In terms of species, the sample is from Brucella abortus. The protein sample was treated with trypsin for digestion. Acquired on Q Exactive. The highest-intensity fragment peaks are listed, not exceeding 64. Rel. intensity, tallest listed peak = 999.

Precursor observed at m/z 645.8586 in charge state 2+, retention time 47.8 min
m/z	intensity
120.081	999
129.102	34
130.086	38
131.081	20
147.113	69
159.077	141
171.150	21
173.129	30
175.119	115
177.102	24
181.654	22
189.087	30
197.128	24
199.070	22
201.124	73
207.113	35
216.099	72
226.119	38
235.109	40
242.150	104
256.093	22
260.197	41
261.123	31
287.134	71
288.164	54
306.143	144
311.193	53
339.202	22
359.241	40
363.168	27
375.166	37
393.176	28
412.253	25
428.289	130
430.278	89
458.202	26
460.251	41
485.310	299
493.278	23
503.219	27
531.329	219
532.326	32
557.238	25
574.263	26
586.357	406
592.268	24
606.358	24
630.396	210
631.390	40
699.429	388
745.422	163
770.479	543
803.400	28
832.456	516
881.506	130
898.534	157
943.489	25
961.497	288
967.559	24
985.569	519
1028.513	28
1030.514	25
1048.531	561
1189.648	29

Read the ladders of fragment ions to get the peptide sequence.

The precursor ion (m/z 645.8586, charge 2+) has a neutral mass of 1289.703 Da.

y series | from C-terminus | start H2O + H+ (19.018):
y1 147.113: +128.095 = K
y2 260.197: +113.084 = L/I
y4 428.289: +168.092 = a gap that fits A + P (order open)
y5 485.310: +57.021 = G
y6 586.357: +101.047 = T
y7 699.429: +113.072 = L/I
y8 770.479: +71.050 = A
y9 898.534: +128.055 = Q
y10 985.569: +87.035 = S
y12 1189.648: +204.079 = a gap that fits F + G (order open)
End of the y ladder to MH+: 101.06 = T

Start at 1.007 (a proton) and follow the b series from the N-terminus:
b2 159.077: +158.070 = a gap that fits A + S, or G + T (order open)
b3 306.143: +147.066 = F
b4 393.176: +87.033 = S
b6 592.268: +199.092 = a gap that fits A + Q (order open)

Given the precursor mass, the b ion at 159.077 and the y ion at 1189.648 break bonds that are 57.01 apart: G

Putting the steps together: TGFSQALTG{168.092}LK. This is not a full sequence. L is written for L/I.

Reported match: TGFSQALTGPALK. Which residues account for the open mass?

168.092: PA, 168.090 by calculation
The whole peptide comes to 1289.698 Da, against 1289.703 measured.

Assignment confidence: high, 99%
Ions assigned: y1+ 147.113, y2+ 260.197, y4+ 428.289, y5+ 485.310, y6+ 586.357, y7+ 699.429, y8+ 770.479, y9+ 898.534, y10+ 985.569, y10++ 493.278, y12+ 1189.648, b2+ 159.077, b3+ 306.143, b4+ 393.176, b6+ 592.268, y1-H2O+ 129.102, y1-NH3+ 130.086, y9-NH3+ 881.506, y10-H2O+ 967.559, b4-H2O+ 375.166, b5-H2O+ 503.219, b6-H2O+ 574.263, a2+ 131.081, int FS-CO 207.113, int SQ 216.099, int GPA 226.119, int FS 235.109, int SQA 287.134, int GPAL 339.202, int FSQ 363.168, imm. F 120.081